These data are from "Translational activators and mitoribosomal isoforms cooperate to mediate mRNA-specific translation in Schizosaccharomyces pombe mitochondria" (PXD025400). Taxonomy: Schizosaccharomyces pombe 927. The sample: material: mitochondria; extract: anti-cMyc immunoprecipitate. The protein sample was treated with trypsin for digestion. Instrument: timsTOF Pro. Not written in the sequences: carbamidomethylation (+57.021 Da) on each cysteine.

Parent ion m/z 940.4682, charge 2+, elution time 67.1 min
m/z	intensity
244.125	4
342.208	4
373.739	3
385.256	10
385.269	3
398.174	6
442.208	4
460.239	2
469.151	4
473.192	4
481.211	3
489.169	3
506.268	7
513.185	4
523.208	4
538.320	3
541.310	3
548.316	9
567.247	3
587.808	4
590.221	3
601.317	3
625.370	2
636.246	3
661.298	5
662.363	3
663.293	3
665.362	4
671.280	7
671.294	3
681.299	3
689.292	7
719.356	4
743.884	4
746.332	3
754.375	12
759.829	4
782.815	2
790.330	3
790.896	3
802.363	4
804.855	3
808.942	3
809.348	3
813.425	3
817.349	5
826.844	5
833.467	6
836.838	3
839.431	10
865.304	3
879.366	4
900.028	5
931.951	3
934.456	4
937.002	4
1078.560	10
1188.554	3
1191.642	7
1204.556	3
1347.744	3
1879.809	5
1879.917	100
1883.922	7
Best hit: SDGLCGVIASDKEYPLR (firm)
Molecular formula: C80H130N22O28S
Precursor mass error: +3.9 ppm
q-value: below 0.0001
Protein match: Synaptobrevin homolog ykt6 (ykt6, O60073)
Taxon: Schizosaccharomyces pombe
Order taken from the database: S1-D2, G3-L4, A9-E13, P15-R17
What each peak is:
* 385.256 = y3
* 548.316 = y4
* 1078.560 = y9
* 1191.642 = y10
* 1347.744 = y12
* 754.375 = y13(2+)
* 839.431 = y15(2+)
* 590.221 = b6
* 689.292 = b7
* 802.363 = b8
* 587.808 = y10-17(2+)
* 665.362 = y12-18(2+)
* 671.280 = b7-18
* 661.298 = a7
* 931.951 = parent-17(2+)
* 1879.917 = parent